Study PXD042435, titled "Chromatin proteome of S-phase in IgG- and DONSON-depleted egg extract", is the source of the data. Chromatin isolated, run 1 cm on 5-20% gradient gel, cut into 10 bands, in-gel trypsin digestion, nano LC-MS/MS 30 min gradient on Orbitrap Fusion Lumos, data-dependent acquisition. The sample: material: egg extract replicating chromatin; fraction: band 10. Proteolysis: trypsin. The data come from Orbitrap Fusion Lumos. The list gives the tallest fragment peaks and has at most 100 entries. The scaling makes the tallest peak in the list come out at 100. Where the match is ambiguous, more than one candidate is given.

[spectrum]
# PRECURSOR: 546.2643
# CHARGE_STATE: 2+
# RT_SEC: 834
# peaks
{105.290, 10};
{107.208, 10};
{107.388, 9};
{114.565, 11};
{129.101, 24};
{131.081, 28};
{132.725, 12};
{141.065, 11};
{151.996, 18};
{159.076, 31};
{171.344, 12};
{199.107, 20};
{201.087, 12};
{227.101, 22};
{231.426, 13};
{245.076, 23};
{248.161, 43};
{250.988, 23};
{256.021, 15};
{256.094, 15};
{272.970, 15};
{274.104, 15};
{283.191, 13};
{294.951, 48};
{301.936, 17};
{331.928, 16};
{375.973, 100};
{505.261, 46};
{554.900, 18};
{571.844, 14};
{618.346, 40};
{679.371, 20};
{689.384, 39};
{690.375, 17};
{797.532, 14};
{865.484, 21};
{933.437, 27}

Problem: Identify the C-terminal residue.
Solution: Lysine (K).

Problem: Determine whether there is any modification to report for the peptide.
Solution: No, none.

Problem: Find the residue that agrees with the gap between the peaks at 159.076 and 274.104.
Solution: A gap of 115.028 fits aspartate (D), residue mass 115.027.

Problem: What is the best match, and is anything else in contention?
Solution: ASDEALAADTK
Conf.: 0.99

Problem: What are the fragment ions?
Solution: 129.101 y1-H2O; 131.081 a2; 141.065 b2-H2O; 159.076 b2; 248.161 y2; 256.094 b3-H2O; 274.104 b3; 505.261 y5; 618.346 y6; 689.384 y7

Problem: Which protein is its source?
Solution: Clathrin light chain (cltb.S, A0A8J1MQ88), residues 168 to 178.

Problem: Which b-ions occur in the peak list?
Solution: b2 and b3.